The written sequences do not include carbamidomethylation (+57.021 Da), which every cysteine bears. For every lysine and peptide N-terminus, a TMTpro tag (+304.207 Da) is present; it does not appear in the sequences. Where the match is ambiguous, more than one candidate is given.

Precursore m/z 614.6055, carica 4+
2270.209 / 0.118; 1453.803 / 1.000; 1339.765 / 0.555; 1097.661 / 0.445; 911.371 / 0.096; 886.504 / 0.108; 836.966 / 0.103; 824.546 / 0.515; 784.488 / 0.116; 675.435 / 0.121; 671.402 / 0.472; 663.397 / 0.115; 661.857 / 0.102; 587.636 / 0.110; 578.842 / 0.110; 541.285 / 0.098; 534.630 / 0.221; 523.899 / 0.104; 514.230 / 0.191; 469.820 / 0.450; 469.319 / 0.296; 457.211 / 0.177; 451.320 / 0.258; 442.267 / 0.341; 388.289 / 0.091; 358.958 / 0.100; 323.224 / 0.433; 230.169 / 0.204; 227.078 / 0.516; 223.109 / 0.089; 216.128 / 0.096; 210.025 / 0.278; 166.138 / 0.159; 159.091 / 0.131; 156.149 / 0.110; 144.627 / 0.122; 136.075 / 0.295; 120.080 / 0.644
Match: SKLCQNNFALGYK
Confidence in the match: 99%
Monoisotopic mass: 2454.3875 Da; Mass error: +2.2 ppm; Share of listed intensity explained: 48%; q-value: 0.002; From protein: Non-selective voltage-gated ion channel VDAC3 (Vdac3, Q9R1Z0); Protein positions: 162-174; Taxon: Rattus norvegicus
Marked peaks:
120.080  F immonium
136.075  Y immonium
451.320  y1
469.319  b3^2
671.402  y3
784.488  y4
824.546  b2
1097.661  b4
1339.765  b6
1453.803  b7

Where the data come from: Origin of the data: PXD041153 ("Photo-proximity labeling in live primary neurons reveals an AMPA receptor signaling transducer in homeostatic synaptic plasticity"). Derived from Rattus norvegicus. Recorded for this sample: material: primary neurons. Digestion was done with trypsin. The measurements were made on Orbitrap Exploris 480. Note that fragments of known charge are reported as if singly charged.